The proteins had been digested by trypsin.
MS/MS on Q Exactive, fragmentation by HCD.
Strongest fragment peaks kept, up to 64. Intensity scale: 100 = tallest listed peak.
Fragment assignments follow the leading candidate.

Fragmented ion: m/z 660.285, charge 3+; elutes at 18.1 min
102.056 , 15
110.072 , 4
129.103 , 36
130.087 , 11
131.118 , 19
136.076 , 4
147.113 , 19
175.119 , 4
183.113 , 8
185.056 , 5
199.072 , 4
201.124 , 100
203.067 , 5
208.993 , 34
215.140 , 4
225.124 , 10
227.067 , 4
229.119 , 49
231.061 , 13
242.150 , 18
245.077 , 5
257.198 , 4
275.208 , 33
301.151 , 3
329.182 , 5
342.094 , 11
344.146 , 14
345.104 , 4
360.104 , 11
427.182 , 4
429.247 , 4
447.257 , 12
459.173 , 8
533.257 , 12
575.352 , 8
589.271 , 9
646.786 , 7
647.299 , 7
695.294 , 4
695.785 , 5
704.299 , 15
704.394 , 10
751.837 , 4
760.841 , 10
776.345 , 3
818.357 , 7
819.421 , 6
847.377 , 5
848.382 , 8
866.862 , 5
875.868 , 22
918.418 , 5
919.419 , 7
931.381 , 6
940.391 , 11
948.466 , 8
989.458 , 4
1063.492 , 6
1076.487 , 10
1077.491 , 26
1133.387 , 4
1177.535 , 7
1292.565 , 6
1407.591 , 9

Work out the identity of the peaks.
[(147.113, "y1"), (275.208, "y2"), (447.257, "y4"), (575.352, "y5"), (704.394, "y6"), (819.421, "y7"), (948.466, "y8"), (1063.492, "y9"), (1177.535, "y10"), (589.271, "y10 2+"), (1292.565, "y11"), (646.786, "y11 2+"), (1407.591, "y12"), (704.299, "y12 2+"), (760.841, "y13 2+"), (818.357, "y14 2+"), (875.868, "y15 2+"), (940.391, "y16 2+"), (229.119, "b2"), (344.146, "b3"), (459.173, "b4"), (129.103, "y1-H2O"), (130.087, "y1-NH3"), (257.198, "y2-H2O"), (429.247, "y4-H2O"), (695.294, "y12-H2O 2+"), (695.785, "y12-NH3 2+"), (751.837, "y13-H2O 2+"), (866.862, "y15-H2O 2+"), (931.381, "y16-H2O 2+"), (201.124, "a2"), (203.067, "internal DD-CO"), (227.067, "internal ED-H2O"), (231.061, "internal DD"), (245.077, "internal ED"), (301.151, "internal KGD"), (342.094, "internal EDD-H2O"), (345.104, "internal DDN"), (360.104, "internal EDD"), (102.056, "E immonium")]

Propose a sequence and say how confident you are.
VEDDLDDNDEDEKGDKK (confidence 99%)